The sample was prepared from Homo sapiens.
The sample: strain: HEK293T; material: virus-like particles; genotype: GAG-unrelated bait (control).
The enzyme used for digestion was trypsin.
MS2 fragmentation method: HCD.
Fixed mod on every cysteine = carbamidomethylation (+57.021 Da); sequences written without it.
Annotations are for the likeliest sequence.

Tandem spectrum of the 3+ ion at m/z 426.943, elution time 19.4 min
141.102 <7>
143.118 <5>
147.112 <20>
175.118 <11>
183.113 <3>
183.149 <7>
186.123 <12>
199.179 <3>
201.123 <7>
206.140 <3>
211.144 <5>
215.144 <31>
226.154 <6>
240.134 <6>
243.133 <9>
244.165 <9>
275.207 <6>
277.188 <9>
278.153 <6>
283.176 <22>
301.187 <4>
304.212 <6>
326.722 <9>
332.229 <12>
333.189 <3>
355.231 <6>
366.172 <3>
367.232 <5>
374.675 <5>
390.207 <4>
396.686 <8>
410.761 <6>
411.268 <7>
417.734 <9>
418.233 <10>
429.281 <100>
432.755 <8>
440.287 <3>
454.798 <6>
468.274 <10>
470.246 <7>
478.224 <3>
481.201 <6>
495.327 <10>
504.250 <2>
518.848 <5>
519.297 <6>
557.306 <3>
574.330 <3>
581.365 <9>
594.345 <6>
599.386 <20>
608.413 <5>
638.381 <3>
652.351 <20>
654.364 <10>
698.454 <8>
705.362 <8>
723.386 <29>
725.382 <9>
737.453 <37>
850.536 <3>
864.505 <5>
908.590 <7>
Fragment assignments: y1+ +K = 147.112; y2+ +K = 275.207; y3+ +G = 332.229; y4+ +P = 429.281; y4++ = 215.144; y6+ +GI = 599.386; y7+ +V = 698.454; y9+ +PI = 908.590; y9++ = 454.798; y10++ +K = 518.848; b2+ +LE = 243.133; b5+ +KPI = 581.365; b7+ +VG = 737.453; b8+ +I = 850.536; y4-H2O+ = 411.268; int(PI-CO) = 183.149; int(GK) = 186.123; int(PI) = 211.144; int(KP) = 226.154; int(PGK) = 283.176; int(PIVG) = 367.232
Best candidate: LEKPIVGIPGKK (0.99)
Formula: C60H107N15O15
Monoisotopic mass: 1277.8071 Da
Protein: Copine-8 (CPNE8, Q86YQ8)
Species: Homo sapiens
Order not shown by the fragments: L1-E2, P4-I5